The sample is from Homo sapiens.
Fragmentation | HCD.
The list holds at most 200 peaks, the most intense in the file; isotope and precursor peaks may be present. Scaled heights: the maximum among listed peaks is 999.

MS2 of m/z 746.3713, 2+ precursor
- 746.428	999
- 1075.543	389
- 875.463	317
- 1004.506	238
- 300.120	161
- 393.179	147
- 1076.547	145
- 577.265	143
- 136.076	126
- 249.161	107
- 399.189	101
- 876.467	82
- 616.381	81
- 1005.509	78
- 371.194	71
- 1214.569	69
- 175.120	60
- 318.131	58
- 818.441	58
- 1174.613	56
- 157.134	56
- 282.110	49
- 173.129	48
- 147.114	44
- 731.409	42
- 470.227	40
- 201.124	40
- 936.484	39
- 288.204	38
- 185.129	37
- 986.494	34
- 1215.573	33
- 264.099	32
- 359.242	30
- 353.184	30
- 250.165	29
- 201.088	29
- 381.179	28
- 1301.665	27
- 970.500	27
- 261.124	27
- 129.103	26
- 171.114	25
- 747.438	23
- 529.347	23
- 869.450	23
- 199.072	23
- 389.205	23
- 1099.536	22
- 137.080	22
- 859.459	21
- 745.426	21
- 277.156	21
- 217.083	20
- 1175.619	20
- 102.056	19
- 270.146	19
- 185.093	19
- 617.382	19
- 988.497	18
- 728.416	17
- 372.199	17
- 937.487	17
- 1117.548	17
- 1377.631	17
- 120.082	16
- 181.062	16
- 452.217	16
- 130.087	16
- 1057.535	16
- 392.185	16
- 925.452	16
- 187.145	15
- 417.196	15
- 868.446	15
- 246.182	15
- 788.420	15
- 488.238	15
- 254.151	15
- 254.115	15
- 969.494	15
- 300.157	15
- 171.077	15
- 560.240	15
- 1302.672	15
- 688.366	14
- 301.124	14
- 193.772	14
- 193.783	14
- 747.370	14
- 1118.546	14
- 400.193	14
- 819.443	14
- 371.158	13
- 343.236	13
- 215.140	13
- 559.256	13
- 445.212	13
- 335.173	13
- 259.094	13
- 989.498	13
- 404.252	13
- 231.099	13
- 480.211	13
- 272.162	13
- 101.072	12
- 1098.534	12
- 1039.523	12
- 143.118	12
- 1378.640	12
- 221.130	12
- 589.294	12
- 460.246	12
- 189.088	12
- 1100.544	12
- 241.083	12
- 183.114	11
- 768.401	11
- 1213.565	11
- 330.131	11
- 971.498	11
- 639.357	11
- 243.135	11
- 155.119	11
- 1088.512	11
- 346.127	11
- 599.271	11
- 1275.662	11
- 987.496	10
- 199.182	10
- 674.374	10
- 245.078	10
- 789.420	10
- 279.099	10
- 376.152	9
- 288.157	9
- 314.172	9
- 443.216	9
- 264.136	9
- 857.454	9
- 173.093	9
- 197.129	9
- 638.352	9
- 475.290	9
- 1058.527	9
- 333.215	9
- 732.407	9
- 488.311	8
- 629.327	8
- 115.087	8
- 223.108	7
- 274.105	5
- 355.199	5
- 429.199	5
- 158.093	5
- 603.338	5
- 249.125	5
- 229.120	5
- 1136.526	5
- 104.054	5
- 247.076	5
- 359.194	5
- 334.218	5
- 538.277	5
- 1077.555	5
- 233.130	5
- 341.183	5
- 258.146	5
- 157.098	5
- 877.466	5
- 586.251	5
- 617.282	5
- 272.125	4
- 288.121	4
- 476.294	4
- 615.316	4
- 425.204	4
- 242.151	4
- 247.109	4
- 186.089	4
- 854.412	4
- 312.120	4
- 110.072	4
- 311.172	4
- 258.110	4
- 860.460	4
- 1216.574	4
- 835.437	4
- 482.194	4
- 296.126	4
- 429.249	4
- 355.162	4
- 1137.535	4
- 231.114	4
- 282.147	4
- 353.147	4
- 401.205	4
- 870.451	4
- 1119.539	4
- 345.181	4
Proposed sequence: ESTVAEGSDSGLALR (almost certain)
Mods: none
Theoretical neutral mass: 1490.7213 Da
Precursor mass error: +4.5 ppm
Share of listed intensity explained: 45%
Bonds covered: 12 of 14
Source protein: Scavenger receptor cysteine-rich domain-containing protein DMBT1 (DMBT1, Q9UGM3)
Position in protein: 89-103
Measured neutral mass: 1490.728 Da
Fragment matches: 1075.543 -> y_11 | 875.463 -> y_9 | 1004.506 -> y_10 | 300.120 -> b_3-H2O | 1076.547 -> y_11 iso1 | 399.189 -> b_4-H2O | 876.467 -> y_9 iso1 | 616.381 -> y_6 | 1005.509 -> y_10 iso1 | 175.120 -> y_1 | 318.131 -> b_3 | 818.441 -> y_8 | 1174.613 -> y_12 | 157.134 -> int(LA-CO) | 173.129 -> int(TV-CO) | 731.409 -> y_7 | 470.227 -> b_5-H2O | 201.124 -> int(TV) | 288.204 -> y_2 | 185.129 -> int(LA) | 986.494 -> y_10-H2O | 359.242 -> y_3 | 201.088 -> int(AE) | 171.114 -> int(VA) | 529.347 -> y_5 | 199.072 -> b_2-H2O | 389.205 -> a_4 | 217.083 -> b_2 | 1175.619 -> y_12 iso1 | 102.056 -> a_1 | 270.146 -> int(STV-H2O) | 617.382 -> y_6 iso1 | 1057.535 -> y_11-H2O | 417.196 -> b_4 | 488.238 -> b_5 | 254.151 -> int(TVA-H2O) | 300.157 -> int(VAE) | 301.124 -> b_3-H2O iso1 | 400.193 -> b_4-H2O iso1 | 819.443 -> y_8 iso1 | 272.162 -> int(TVA) | 143.118 -> int(VA-CO) | 460.246 -> a_5 | 189.088 -> a_2 | 183.114 -> int(TV-H2O) | 599.271 -> b_6-H2O | 1275.662 -> y_13 | 987.496 -> y_10-H2O iso1 | 288.157 -> int(STV) | 857.454 -> y_9-H2O | 173.093 -> int(AE-CO) | 732.407 -> y_7 iso1 | 629.327 -> y_13-H2O²⁺ | 274.105 -> int(EGS) | 158.093 -> y_1-NH3 | 359.194 -> int(STVA) | 538.277 -> y_11²⁺ | 1077.555 -> y_11 iso2 | 258.146 -> int(SGL) | 877.466 -> y_9 iso2 | 617.282 -> b_6 | 242.151 -> int(GLA) | 258.110 -> int(AEG) | 282.147 -> int(VAE-H2O) | 401.205 -> int(TVAE)